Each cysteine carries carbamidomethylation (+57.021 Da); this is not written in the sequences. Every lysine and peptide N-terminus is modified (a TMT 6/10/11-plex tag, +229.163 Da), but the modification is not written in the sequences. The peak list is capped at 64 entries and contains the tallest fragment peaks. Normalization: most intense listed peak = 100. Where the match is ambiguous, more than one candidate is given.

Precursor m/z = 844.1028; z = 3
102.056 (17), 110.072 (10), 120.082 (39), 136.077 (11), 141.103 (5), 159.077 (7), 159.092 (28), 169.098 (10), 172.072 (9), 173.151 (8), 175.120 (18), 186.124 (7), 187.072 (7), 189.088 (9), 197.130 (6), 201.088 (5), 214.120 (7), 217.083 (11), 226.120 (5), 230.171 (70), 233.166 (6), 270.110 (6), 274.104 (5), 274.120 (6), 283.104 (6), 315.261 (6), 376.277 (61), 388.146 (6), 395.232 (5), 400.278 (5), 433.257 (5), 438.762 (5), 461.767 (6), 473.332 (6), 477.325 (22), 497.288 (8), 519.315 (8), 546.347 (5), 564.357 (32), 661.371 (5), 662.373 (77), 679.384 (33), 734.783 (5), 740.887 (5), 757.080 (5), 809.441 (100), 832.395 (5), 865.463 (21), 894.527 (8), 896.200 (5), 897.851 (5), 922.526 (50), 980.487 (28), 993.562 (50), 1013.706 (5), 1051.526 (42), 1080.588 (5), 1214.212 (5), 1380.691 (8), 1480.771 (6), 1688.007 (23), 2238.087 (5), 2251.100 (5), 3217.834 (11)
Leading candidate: LGFDFIASEGNVADWDSTK
Chance of being right: 0.99
Modified residues: only the fixed ones
Molecular formula: C109[13C]8H174N24[15N]2O36
Theoretical neutral mass: 2529.2793 Da
Intensity explained: 77%
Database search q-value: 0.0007
Protein match: Acetoacetyl-CoA reductase (phaB, P14697)
Residues: 51-69
Specificity: one end was not made by the enzyme
Order taken from the database: L1-G2, F3-D4, E9-N11
Assignments: 376.28 y1, 477.33 y2, 564.36 y3, 679.38 y4, 865.46 y5, 980.49 y6, 1051.53 y7, 400.28 b2, 662.37 b4, 809.44 b5, 922.53 b6, 993.56 b7, 1080.59 b8, 1380.69 b11, 546.35 y3-H2O, 661.37 y4-H2O, 315.26 a1, 894.53 a6, 159.08 AS internal, 172.07 GN internal, 186.12 NV-CO internal, 187.07 EG internal, 189.09 ST internal, 214.12 NV internal, 217.08 SE internal, 274.10 SEG internal, 388.15 SEGN internal, 102.06 E immonium, 120.08 F immonium, 159.09 W immonium, 230.17 whole tag

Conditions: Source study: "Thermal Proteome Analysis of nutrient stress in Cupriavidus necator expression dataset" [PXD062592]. Derived from Cupriavidus necator H16. The sample: strain: H16; material: cells. Digestion was done with trypsin. Acquisition instrument: Q Exactive. Fragment m/z values are singly charged equivalents where a charge could be assigned, and as recorded otherwise.